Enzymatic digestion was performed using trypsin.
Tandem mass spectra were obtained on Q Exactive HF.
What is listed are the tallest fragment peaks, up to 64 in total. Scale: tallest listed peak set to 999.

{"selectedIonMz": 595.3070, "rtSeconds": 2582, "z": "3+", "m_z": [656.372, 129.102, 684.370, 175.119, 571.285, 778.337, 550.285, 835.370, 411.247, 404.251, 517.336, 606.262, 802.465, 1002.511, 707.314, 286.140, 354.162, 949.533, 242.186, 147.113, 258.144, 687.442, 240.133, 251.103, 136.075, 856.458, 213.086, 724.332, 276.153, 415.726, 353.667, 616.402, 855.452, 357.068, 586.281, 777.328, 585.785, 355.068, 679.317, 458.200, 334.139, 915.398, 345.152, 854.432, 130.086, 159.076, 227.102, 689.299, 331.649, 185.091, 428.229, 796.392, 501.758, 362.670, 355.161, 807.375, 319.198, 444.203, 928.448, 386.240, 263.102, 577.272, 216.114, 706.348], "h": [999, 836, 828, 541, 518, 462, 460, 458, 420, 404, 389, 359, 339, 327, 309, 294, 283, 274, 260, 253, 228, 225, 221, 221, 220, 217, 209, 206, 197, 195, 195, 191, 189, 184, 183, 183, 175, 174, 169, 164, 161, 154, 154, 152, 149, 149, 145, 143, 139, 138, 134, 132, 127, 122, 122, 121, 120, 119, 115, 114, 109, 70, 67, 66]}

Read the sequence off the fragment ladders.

Taking the precursor at m/z 595.3070 with its charge of 3+, we get a neutral mass of 1782.899 Da.

In the y series, reading runs from the C-terminus and begins at water plus a proton (19.018):
y1 147.113: +128.095 = K
y2 276.153: +129.040 = E
y3 404.251: +128.098 = K
y4 517.336: +113.085 = L/I
y5 616.402: +99.066 = V
y6 687.442: +71.040 = A
y7 802.465: +115.023 = D
y8 949.533: +147.068 = F
Subtract the last y ion from the whole peptide (MH+): 834.37 = an unassigned stretch

For the b series, read from the N-terminus and start from a proton (1.007):
b ion 606.262: +605.255 = an unassigned stretch
b ion 707.314: +101.052 = T
b ion 835.370: +128.056 = Q

Reading, N- to C-terminus: {605.255}TQFDAVLKEK (unresolved stretches are given as masses). Each L may be isoleucine.

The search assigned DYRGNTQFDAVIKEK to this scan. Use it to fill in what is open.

605.255 Da is DYRGN, whose residues add up to 605.256.
Whole peptide: calculated 1782.890 Da, measured 1782.899.

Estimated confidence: high, 99%
Annotated peaks: {"y1": 147.113, "y2": 276.153, "y3": 404.251, "y4": 517.336, "y5": 616.402, "y6": 687.442, "y7": 802.465, "y8": 949.533, "b5": 606.262, "b6": 707.314, "b6 2+": 354.162, "b7": 835.370, "y1-H2O": 129.102, "y1-NH3": 130.086, "y2-H2O": 258.144, "y3-H2O": 386.240, "b6-H2O": 689.299, "b6-H2O 2+": 345.152, "a2": 251.103, "a6": 679.317, "a7": 807.375, "internal DAV": 286.140, "internal FDA": 334.139, "immonium Y": 136.075}
Probably mixed in: EREVGIPPEQSLETAK, charge 3, m/z 594.98; its peaks: y3 319.198, b5 571.285, b6 684.370, y9 1002.511